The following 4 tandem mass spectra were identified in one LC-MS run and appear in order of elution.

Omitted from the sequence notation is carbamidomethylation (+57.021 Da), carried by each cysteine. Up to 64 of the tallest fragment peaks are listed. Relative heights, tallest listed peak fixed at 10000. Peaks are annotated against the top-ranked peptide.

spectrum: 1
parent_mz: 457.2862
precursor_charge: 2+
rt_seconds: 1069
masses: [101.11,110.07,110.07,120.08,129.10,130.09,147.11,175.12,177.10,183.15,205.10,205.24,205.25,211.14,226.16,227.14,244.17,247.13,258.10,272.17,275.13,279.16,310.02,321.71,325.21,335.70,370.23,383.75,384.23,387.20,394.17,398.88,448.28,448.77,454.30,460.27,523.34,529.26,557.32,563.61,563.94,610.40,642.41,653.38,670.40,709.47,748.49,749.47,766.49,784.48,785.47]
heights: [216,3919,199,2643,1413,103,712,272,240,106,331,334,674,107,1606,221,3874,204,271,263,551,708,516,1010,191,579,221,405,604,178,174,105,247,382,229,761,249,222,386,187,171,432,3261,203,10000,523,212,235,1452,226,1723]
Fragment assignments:
| m/z | ion |
|---|---|
| 147.11 | y1 +K |
| 244.17 | y2 +P |
| 454.30 | y4 +PL |
| 610.40 | y5 +R |
| 709.47 | y6 +V |
| 766.49 | y7 +G |
| 383.75 | y7++ |
| 205.10 | b2 +FG |
| 460.27 | b4 +VR |
| 557.32 | b5 +P |
| 279.16 | b5++ |
| 670.40 | b6 +L |
| 335.70 | b6++ |
| 384.23 | b7++ +P |
| 129.10 | y1-H2O |
| 130.09 | y1-NH3 |
| 226.16 | y2-H2O |
| 227.14 | y2-NH3 |
| 749.47 | y7-NH3 |
| 653.38 | b6-NH3 |
| 177.10 | a2 |
| 642.41 | a6 |
| 448.28 | p-H2O++ |
| 448.77 | p-NH3++ |
| 183.15 | internal PL-CO |
| 211.14 | internal PL |
| 101.11 | K immonium |
| 120.08 | F immonium |
Suggested sequence: FGVRPLPK
Certainty: very strong, 99%
Next best: nothing close
Backbone bonds with an ion: 7 of 7
Protein: Structure-specific endonuclease subunit SLX4 (SLX4, Q8IY92)

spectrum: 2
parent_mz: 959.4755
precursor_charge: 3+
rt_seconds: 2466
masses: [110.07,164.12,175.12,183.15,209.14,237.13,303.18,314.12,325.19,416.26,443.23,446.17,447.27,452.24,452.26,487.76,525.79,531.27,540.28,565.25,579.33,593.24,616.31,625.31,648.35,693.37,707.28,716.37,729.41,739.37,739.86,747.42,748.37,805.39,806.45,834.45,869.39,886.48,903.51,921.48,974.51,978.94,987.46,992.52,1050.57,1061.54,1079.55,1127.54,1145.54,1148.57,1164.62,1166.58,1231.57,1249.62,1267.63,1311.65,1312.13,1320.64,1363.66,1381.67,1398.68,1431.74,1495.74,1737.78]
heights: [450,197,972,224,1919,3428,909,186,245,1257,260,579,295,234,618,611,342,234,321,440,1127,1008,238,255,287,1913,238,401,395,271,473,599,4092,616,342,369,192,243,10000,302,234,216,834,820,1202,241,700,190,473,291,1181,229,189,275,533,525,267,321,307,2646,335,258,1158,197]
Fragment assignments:
| m/z | ion |
|---|---|
| 175.12 | y1 +R |
| 303.18 | y2 +Q |
| 416.26 | y3 +L |
| 579.33 | y4 +Y |
| 693.37 | y5 +N |
| 806.45 | y6 +I |
| 903.51 | y7 +P |
| 452.26 | y7++ |
| 1050.57 | y8 +F |
| 525.79 | y8++ |
| 1164.62 | y9 +N |
| 1311.65 | y10 +M(ox) |
| 1398.68 | y11 +S |
| 1495.74 | y12 +P |
| 748.37 | y12++ |
| 805.39 | y13++ +N |
| 1320.64 | y25++ |
| 237.13 | b2 +HV |
| 447.27 | b4 +PL |
| 648.35 | b7 +GGS |
| 747.42 | b8 +V |
| 834.45 | b9 +S |
| 921.48 | b10 +S |
| 992.52 | b11 +A |
| 1079.55 | b12 +S |
| 540.28 | b12++ |
| 1166.58 | b13 +S |
| 1267.63 | b14 +T |
| 1381.67 | b15 +N |
| 739.86 | b16++ +P |
| 987.46 | b20++ |
| 886.48 | y7-NH3 |
| 1431.74 | y12-CH4SO |
| 716.37 | y12-CH4SO++ |
| 739.37 | y12-H2O++ |
| 1312.13 | y25-NH3++ |
| 729.41 | b8-H2O |
| 452.24 | b10-H2O++ |
| 974.51 | b11-H2O |
| 487.76 | b11-H2O++ |
| 1061.54 | b12-H2O |
| 531.27 | b12-H2O++ |
| 1148.57 | b13-H2O |
| 1249.62 | b14-H2O |
| 625.31 | b14-H2O++ |
| 1363.66 | b15-H2O |
| 978.94 | b20-NH3++ |
| 209.14 | a2 |
| 325.19 | internal PIN |
| 446.17 | internal NPSM(ox) |
| 593.24 | internal PSM(ox)NF |
| 110.07 | H immonium |
Suggested sequence: HVPLGGSVSSASSTNPSM(ox)NFPINYLQR
Certainty: very strong, 99%
Next best: nothing close
Backbone bonds with an ion: 22 of 26
Protein: Helicase ARIP4 (RAD54L2, Q9Y4B4)

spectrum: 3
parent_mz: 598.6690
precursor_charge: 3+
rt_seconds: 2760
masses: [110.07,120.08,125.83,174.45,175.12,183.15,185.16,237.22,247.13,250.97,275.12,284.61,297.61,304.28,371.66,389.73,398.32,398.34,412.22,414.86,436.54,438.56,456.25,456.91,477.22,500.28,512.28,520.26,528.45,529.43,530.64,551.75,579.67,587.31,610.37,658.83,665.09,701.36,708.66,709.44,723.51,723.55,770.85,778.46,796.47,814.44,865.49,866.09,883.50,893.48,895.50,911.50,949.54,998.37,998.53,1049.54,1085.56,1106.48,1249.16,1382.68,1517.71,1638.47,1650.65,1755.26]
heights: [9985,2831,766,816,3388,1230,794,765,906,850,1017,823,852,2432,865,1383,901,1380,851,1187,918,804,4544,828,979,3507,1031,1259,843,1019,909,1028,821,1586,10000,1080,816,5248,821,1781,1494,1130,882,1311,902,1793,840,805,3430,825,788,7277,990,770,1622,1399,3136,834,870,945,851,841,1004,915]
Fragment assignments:
| m/z | ion |
|---|---|
| 175.12 | y1 +R |
| 500.28 | y4 +PLD |
| 587.31 | y5 +S |
| 701.36 | y6 +N |
| 814.44 | y7 +L |
| 911.50 | y8 +P |
| 456.25 | y8++ |
| 998.53 | y9 +S |
| 1085.56 | y10 +S |
| 610.37 | b5 |
| 709.44 | b6 +V |
| 796.47 | b7 +S |
| 883.50 | b8 +S |
| 893.48 | y8-H2O |
| 778.46 | b7-H2O |
| 389.73 | b7-H2O++ |
| 865.49 | b8-H2O |
| 412.22 | internal SPLN |
Suggested sequence: (carb)-RIPSIVSSPLNSPLDR
Certainty: very strong, 99%
Next best: nothing close
Backbone bonds with an ion: 9 of 15
Protein: Nuclear pore complex protein Nup153 (NUP153, P49790)

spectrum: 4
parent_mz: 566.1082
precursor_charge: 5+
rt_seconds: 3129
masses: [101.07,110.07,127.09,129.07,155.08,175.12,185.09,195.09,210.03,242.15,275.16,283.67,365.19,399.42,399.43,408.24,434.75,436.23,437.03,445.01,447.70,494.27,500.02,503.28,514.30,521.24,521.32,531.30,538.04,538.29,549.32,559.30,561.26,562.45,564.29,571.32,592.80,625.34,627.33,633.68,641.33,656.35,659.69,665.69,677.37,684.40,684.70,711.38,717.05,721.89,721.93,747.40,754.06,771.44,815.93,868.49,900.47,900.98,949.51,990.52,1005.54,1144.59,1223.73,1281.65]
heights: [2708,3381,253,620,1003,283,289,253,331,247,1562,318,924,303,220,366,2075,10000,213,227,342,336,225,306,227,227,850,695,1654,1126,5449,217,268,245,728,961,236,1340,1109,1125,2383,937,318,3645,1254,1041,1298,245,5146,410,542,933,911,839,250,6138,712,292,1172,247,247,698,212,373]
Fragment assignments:
| m/z | ion |
|---|---|
| 175.12 | y1 +R |
| 514.30 | y4 +PLE |
| 571.32 | y5 +G |
| 684.40 | y6 +L |
| 771.44 | y7 +S |
| 868.49 | y8 +P |
| 434.75 | y8++ |
| 1005.54 | y9 +H |
| 503.28 | y9++ |
| 625.34 | y11++ +PF |
| 747.40 | y13++ +PF |
| 815.93 | y14++ +H |
| 900.98 | y16++ +GL |
| 949.51 | y17++ +P |
| 665.69 | y18+++ +P |
| 684.70 | y19+++ +G |
| 717.05 | y20+++ +P |
| 195.09 | b2 +HG |
| 365.19 | b4 +GL |
| 436.23 | b5 +A |
| 549.32 | b6 +L |
| 275.16 | b6++ |
| 677.37 | b7 +Q |
| 494.27 | y9-H2O++ |
| 531.30 | b6-H2O |
| 408.24 | a5 |
| 521.32 | a6 |
| 127.09 | internal PG-CO |
| 155.08 | internal PG |
| 185.09 | internal PS |
| 242.15 | internal LQ |
| 101.07 | Q immonium |
| 110.07 | H immonium |
Suggested sequence: HGGLALQPGPPGLHPFPFHPSLGPLER selected as M+1
Certainty: strong, 90%
Next best: nothing close
Backbone bonds with an ion: 19 of 26
Protein: Atrophin-1 (ATN1, P54259)

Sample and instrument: The sample analysed here came from Homo sapiens. Deep site-specific mapping of SUMO2/3 acceptor lysines in human U2OS cells using a lysine-deficient (K0) SUMO enrichment strategy, with analysis of co-modification by phosphorylation and other PTMs. Replicate preparations in several series were analysed both unfractionated and as peptide fractions. Experimental condition: strain: U2OS; material: cells; method: Q Exactive HF; fraction: F6. Digestion protease: trypsin. MS/MS fragmentation: HCD.